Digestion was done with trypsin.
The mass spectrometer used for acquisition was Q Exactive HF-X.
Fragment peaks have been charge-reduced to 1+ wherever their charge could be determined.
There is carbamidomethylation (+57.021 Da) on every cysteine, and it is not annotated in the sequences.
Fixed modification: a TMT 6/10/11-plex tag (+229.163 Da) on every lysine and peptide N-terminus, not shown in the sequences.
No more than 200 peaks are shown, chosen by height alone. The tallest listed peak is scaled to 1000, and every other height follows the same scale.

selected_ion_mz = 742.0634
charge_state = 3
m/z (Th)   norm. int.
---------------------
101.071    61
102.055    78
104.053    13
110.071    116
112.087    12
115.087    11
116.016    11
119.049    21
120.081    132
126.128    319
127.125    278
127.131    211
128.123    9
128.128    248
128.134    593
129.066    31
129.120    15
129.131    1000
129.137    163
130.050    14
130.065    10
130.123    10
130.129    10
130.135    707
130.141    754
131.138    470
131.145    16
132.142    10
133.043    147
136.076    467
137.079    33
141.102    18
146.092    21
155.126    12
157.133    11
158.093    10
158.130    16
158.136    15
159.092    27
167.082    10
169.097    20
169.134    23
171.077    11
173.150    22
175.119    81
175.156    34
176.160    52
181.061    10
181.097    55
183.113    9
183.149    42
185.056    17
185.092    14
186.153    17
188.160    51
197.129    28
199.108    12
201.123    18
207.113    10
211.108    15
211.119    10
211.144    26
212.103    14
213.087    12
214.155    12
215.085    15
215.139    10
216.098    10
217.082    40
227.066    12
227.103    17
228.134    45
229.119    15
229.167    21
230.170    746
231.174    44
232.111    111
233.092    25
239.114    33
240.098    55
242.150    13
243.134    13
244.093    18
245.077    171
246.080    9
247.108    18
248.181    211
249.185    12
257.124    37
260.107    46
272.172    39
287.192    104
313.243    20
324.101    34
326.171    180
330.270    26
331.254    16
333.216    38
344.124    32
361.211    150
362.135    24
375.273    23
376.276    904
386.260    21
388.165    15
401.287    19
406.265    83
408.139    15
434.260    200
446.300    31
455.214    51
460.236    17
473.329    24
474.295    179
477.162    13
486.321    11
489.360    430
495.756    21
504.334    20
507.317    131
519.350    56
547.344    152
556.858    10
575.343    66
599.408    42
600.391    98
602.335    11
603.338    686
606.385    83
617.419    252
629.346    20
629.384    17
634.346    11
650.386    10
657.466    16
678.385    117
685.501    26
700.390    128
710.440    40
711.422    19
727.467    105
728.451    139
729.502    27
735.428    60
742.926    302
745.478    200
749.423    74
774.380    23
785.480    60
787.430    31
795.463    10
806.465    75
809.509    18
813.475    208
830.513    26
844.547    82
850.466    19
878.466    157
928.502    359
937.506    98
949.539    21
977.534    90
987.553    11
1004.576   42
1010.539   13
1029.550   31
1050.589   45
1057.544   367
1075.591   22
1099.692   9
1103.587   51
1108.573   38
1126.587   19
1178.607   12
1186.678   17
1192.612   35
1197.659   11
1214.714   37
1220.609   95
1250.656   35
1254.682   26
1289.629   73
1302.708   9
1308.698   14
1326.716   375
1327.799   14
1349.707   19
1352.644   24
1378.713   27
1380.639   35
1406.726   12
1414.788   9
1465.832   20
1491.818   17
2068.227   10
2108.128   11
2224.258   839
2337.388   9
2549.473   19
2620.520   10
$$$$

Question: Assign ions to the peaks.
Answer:
| m/z | ion |
|---|---|
| 376.28 | y1 |
| 489.36 | y2 |
| 617.42 | y3 |
| 745.48 | y4 |
| 844.55 | y5 |
| 1004.58 | y6 |
| 361.21 | b1 |
| 474.30 | b2 |
| 603.34 | b3 |
| 700.39 | b4 |
| 813.48 | b5 |
| 928.50 | b6 |
| 1057.54 | b7 |
| 1220.61 | b8 |
| 1380.64 | b9 |
| 599.41 | y3-18 |
| 600.39 | y3-17 |
| 727.47 | y4-18 |
| 728.45 | y4-17 |
| 987.55 | y6-17 |
| 795.46 | b5-18 |
| 333.22 | a1 |
| 446.30 | a2 |
| 575.34 | a3 |
| 785.48 | a5 |
| 1029.55 | a7 |
| 1192.61 | a8 |
| 1352.64 | a9 |
| 183.15 | int. PI-28 |
| 199.11 | int. EP-28 |
| 201.12 | int. ID-28 |
| 211.14 | int. PI |
| 214.16 | int. QL-28 |
| 215.14 | int. IE-28 |
| 217.08 | int. DE-28 |
| 227.07 | int. DE-18 |
| 227.10 | int. EP |
| 228.13 | int. VQ |
| 229.12 | int. ID |
| 232.11 | int. CV-28 |
| 242.15 | int. QL |
| 243.13 | int. IE |
| 245.08 | int. DE |
| 257.12 | int. QQ |
| 260.11 | int. CV |
| 324.10 | int. YC |
| 326.17 | int. PID |
| 388.17 | int. CVQ |
| 408.14 | int. DEY |
| 455.21 | int. EPID |
| 101.07 | imm. Q |
| 102.06 | imm. E |
| 104.05 | imm. M |
| 133.04 | imm. C(cam) |
| 136.08 | imm. Y |
| 230.17 | tag ion |
| 126.13 | reporter ion |
| 127.13 | reporter ion |
| 127.13 | reporter ion |
| 128.12 | reporter ion |
| 128.13 | reporter ion |
| 128.13 | reporter ion |
| 129.13 | reporter ion |
| 129.14 | reporter ion |
| 130.13 | reporter ion |
| 130.14 | reporter ion |
| 130.14 | reporter ion |
| 131.14 | reporter ion |
| 131.15 | reporter ion |
| 132.14 | reporter ion isotope |
| 137.08 | imm. Y isotope |
| 231.17 | tag ion isotope |
| 246.08 | int. DE isotope |

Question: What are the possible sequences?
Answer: MIEPIDEYCVQQLK (99%)

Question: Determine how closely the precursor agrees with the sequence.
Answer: Theory gives m/z 742.0634; the error is then -0.1 ppm.

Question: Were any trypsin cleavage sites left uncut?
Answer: Count: 0.

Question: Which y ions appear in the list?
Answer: y1, y2, y3, y4, y5 and y6.